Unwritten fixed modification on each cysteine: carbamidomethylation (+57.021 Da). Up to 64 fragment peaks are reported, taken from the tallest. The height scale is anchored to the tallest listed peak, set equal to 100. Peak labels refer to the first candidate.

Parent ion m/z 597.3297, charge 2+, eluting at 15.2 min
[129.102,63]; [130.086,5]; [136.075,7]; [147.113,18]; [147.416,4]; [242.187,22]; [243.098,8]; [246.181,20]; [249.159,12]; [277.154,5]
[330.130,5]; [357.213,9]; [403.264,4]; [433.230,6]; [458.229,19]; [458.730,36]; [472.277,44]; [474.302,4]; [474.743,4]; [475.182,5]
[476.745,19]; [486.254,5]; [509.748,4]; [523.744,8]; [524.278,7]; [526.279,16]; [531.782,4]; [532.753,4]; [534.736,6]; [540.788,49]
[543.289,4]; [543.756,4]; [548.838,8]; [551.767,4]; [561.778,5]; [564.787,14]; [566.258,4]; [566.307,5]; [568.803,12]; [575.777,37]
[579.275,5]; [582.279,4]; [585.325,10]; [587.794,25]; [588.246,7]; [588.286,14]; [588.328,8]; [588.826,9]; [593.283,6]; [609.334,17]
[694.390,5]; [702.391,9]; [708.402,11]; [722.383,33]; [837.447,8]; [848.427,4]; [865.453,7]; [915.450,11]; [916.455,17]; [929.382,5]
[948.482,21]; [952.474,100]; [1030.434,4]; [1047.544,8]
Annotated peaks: {"147.113": "y(1)", "246.181": "y(2)", "472.277": "y(4)", "609.334": "y(5)", "708.402": "y(6)", "837.447": "y(7)", "952.474": "y(8)", "476.745": "y(8)^2+", "540.788": "y(9)^2+", "242.187": "b(2)", "357.213": "b(3)", "486.254": "b(4)", "585.325": "b(5)", "722.383": "b(6)", "948.482": "b(8)", "474.743": "b(8)^2+", "1047.544": "b(9)", "524.278": "b(9)^2+", "129.102": "y(1)-18", "130.086": "y(1)-17", "531.782": "y(9)-18^2+", "694.390": "a(6)", "588.328": "precursor-18^2+", "588.826": "precursor-18^2+ isotope"}
Possible identities:
1. IKDEVHPEVK (confidence 99%)
Modifications: none
Calculated mass: 1192.6452 Da
Precursor mass error: -0.3 ppm
Backbone bonds with an ion: 8 of 9
Neutral mass: 1192.645 Da
Order not shown by the fragments: P7-E8

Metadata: Experimental condition: run type: standard. Precursors were fragmented using HCD. No biological sample was used; the peptides were synthesised.